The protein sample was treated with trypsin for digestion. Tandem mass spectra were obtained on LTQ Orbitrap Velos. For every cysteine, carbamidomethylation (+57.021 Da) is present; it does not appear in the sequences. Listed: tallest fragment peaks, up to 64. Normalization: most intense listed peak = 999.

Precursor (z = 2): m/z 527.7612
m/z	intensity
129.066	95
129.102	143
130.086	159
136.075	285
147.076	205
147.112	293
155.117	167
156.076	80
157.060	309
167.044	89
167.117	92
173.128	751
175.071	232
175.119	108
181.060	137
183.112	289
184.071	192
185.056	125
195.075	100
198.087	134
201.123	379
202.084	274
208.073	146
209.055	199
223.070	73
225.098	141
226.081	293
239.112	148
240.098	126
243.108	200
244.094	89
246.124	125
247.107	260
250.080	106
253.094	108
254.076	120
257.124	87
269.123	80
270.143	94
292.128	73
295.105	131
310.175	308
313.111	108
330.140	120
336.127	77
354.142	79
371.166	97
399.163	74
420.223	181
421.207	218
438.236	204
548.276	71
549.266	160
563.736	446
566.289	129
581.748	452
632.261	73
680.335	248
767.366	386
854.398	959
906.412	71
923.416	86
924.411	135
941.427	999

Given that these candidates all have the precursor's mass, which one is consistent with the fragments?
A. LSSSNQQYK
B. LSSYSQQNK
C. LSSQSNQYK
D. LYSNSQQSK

Option: A; peptide: LSSSNQQYK. Matched b and y ions per candidate: 9 for A, 5 for B, 7 for C and 2 for D.

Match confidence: near certain
Peak assignments:
129.102 → y1-18
130.086 → y1-17
136.075 → imm. Y
147.076 → int. SS-28
147.112 → y1
157.060 → int. SS-18
173.128 → a2
175.071 → int. SS
183.112 → b2-18
201.123 → b2
243.108 → int. NQ
257.124 → int. QQ
270.143 → b3-18
292.128 → int. QY
310.175 → y2
330.140 → int. SNQ
371.166 → int. NQQ
420.223 → y3-18
421.207 → y3-17
438.236 → y3
549.266 → y4-17
566.289 → y4
680.335 → y5
767.366 → y6
854.398 → y7
923.416 → y8-18
924.411 → y8-17
941.427 → y8